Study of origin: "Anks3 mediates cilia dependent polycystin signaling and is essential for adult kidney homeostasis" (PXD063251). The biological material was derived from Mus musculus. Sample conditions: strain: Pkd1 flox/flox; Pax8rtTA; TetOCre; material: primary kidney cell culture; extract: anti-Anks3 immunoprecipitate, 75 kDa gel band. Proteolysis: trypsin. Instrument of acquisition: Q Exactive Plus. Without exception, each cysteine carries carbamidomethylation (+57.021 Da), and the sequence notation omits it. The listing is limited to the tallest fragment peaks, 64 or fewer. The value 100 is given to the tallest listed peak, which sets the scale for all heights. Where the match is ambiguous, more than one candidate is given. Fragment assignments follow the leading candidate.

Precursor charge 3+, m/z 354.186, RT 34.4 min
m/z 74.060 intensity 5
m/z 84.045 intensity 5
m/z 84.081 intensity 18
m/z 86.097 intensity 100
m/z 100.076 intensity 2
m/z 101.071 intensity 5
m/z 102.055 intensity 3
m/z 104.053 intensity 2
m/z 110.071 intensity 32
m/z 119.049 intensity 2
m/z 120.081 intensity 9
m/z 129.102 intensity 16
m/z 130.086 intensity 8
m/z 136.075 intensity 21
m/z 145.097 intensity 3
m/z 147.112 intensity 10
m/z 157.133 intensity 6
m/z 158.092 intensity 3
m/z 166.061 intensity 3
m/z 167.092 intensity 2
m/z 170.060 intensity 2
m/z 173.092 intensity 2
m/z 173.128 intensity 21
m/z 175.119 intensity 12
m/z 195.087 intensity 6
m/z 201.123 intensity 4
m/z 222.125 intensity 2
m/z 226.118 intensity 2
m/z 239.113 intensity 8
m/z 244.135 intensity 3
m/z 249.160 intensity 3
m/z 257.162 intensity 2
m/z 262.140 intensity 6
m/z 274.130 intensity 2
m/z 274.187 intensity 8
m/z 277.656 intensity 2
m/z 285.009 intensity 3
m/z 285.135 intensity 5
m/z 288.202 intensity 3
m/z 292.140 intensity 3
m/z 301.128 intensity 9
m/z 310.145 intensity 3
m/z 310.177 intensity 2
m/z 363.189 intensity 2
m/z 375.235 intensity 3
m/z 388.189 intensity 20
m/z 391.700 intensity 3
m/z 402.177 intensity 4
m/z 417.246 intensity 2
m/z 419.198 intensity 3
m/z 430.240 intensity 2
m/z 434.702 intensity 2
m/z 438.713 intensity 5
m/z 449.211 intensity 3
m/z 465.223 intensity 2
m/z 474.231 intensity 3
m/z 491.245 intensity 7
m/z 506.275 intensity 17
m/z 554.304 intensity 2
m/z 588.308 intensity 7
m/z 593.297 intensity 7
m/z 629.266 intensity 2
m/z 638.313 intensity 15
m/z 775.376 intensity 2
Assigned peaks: 147.112 -> y1 +K, 74.060 -> y1++, 262.140 -> y2 +D, 491.245 -> y4 +TQ, 638.313 -> y5 +F, 775.376 -> y6 +H, 388.189 -> y6++, 438.713 -> y7++ +T, 474.231 -> y8++ +A, 129.102 -> y1-H2O, 130.086 -> y1-NH3, 465.223 -> y8-H2O++, 449.211 -> b8-NH3++, 157.133 -> a2, 145.097 -> internal AT-CO, 173.092 -> internal AT, 239.113 -> internal TH, 285.135 -> internal HF, 84.045 -> Imm-Q-NH3, 84.081 -> Imm-K-NH3, 86.097 -> Imm-L/I, 101.071 -> Imm-Q, 110.071 -> Imm-H, 120.081 -> Imm-F
Best match: LATHFTQDK (0.99)
Chemical formula: C47H73N13O15
Calculated monoisotopic mass: 1059.5349 Da
Intensity explained: 61%
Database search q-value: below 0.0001
Protein: Peroxisomal targeting signal 1 receptor (Pex5, O09012)
Organism: Mus musculus